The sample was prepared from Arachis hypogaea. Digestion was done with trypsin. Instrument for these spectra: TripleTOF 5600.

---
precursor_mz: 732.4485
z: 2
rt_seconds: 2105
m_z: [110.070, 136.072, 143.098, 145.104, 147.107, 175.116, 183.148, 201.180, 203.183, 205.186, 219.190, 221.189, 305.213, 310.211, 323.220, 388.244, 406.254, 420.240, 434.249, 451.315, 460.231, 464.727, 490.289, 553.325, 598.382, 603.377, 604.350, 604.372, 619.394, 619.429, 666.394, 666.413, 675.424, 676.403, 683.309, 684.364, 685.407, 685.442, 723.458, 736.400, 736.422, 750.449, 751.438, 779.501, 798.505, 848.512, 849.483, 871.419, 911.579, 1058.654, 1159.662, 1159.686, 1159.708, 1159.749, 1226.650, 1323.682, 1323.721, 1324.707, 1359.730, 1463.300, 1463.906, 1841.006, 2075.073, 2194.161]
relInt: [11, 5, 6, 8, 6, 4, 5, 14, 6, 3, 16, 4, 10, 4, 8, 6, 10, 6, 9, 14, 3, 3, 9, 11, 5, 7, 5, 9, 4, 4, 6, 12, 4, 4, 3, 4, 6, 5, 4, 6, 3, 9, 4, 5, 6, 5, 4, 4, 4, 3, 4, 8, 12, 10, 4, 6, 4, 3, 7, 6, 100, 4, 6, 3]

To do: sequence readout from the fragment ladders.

The precursor, m/z 732.4485 with charge state 2+, has neutral mass 1462.882 Da.

y ions in order from the C-terminus, measured from water plus a proton (19.018):
y1 451.315: +432.297 = K(+304.21)
y2 598.382: +147.067 = F
y3 685.407: +87.025 = S
y4 798.505: +113.098 = L/I
y5 911.579: +113.074 = L/I
y6 1058.654: +147.075 = F
Spacing between the final y ion and MH+: 405.24 = T with the terminal +304.21

The b series is read from the N-terminus and starts from a proton (1.007):
b1 406.254: +405.247 = T with the terminal +304.21
b2 553.325: +147.071 = F
b3 666.413: +113.088 = L/I
b4 779.501: +113.088 = L/I
Whole peptide (MH+, less water) minus the last b ion: 666.38 = a gap (residues unknown)

The matching peptide is [iTRAQ8plex]-TFIISFK[iTRAQ8plex]; 1462.901 Da is its calculated mass. These steps cannot tell L from I.

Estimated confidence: 99%
Marked peaks:
1463.91: prec
451.32: y1
666.41: b3
553.33: b2
406.25: b1
305.21: cleaved tag
685.41: y3
798.51: y4
848.51: b5-H2O
779.50: b4
598.38: y2
723.46: prec-H2O^2+
911.58: y5
1058.65: y6